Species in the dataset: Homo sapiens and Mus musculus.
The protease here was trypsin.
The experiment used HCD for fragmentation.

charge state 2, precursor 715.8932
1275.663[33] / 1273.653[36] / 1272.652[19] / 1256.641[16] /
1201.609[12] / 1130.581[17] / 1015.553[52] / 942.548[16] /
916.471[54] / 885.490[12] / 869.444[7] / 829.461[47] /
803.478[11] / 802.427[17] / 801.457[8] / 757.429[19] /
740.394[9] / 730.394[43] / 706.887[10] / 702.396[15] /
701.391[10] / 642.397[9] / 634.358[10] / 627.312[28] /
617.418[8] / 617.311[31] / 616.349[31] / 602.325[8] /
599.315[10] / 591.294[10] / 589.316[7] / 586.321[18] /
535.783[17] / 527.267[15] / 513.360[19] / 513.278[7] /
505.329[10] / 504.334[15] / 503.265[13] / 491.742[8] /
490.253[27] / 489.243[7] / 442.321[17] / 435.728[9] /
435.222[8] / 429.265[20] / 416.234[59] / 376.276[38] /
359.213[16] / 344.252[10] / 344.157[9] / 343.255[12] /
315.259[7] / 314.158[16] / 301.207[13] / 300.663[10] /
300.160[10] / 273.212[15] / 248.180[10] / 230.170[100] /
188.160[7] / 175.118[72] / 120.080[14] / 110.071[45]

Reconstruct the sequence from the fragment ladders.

The 2+ precursor at m/z 715.8932 corresponds to a neutral mass of 1429.772 Da.

The y ions, taken from the C-terminus, build up from water plus a proton (19.018):
y1 175.118: +156.100 = R
y ion 489.243: +314.125 = a gap, perhaps Q + W
y ion 602.325: +113.082 = L/I
y ion 701.391: +99.066 = V
y ion 1015.553: +314.162 = a gap (residues unknown)
y ion 1130.581: +115.028 = a gap consistent with D
From the final y ion to the full peptide (MH+): 300.20 = A with the terminal +229.16

b ions, from the N-terminus, starting at a proton (1.007):
b1 301.207: +300.200 = A with the terminal +229.16
b2 416.234: +115.027 = a gap consistent with D
b3 503.265: +87.031 = S
b4 617.311: +114.046 = N
b5 730.394: +113.083 = L/I
b6 829.461: +99.067 = V
b7 942.548: +113.087 = L/I

Putting the steps together: (tmt)-A(115.027 Da)SNLVL(314.125 Da)R. This is not a full sequence. L = Leu or Ile.

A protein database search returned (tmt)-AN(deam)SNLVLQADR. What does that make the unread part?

Gap 115.027 -> N(deam) (115.027)
Gap 314.125 -> QAD (314.123)
Whole peptide: calculated 1429.773 Da, measured 1429.772.

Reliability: 99%
Annotation: y1 at 175.12 | cleaved tag at 230.17 | a1 at 273.21 | b1 at 301.21 | y3-NH3 at 344.16 | b2 at 416.23 | y4 at 489.24 | b3 at 503.27 | a4 at 589.32 | y5 at 602.33 | b4 at 617.31 | y6 at 701.39 | a5 at 702.40 | precursor-H2O++ at 706.89 | b5 at 730.39 | b6 at 829.46 | b7 at 942.55 | y9 at 1015.55 | y10 at 1130.58